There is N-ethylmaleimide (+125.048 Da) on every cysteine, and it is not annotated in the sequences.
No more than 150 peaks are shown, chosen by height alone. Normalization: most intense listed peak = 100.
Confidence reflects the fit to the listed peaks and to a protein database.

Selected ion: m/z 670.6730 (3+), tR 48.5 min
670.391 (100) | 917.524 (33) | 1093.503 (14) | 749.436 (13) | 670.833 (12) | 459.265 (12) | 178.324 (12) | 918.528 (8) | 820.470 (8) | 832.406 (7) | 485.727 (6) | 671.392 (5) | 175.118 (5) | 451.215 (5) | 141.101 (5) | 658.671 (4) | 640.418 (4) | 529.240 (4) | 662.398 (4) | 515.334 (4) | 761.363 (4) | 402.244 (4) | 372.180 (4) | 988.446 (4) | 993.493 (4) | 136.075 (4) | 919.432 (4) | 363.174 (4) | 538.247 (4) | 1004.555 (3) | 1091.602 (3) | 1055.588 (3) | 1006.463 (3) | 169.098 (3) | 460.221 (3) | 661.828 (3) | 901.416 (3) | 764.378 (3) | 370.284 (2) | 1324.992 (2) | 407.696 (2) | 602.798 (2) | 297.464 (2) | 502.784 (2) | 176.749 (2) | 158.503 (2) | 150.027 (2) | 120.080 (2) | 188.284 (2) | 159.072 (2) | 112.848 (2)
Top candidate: RPAM[Oxidation]STTASSSPASFLVQR
Confidence in the match: fair, 65%
Could also be: RPAMSTTSSSSPASFLVQR (speculative, 30%)
Peak annotations, taking the likeliest candidate:
120.080 imm. F
141.101 int(PA-CO)
169.098 int(PA)
175.118 y_1
372.180 b_7-H2O^2
402.244 y_3
407.696 b_8-H2O^2
451.215 b_9-H2O^2
459.265 y_8^2
460.221 b_9^2
502.784 y_9^2
515.334 y_4
538.247 b_11-H2O^2
662.398 y_5
749.436 y_6
761.363 b_7
820.470 y_7
832.406 b_8
901.416 b_9-H2O
917.524 y_8
918.528 y_8 13C
919.432 b_9
988.446 b_10-H2O
1004.555 y_9
1006.463 b_10
1091.602 y_10
1093.503 b_11

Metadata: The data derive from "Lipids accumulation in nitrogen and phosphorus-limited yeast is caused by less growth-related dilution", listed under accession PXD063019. Species in the dataset: Yarrowia lipolytica and Rhodotorula toruloides. The sample: strain: IFO0880; material: cells; method: label-free data-dependent acquisition, Orbitrap Fusion Lumos. Protein cleavage by trypsin. Fragmentation was carried out by HCD.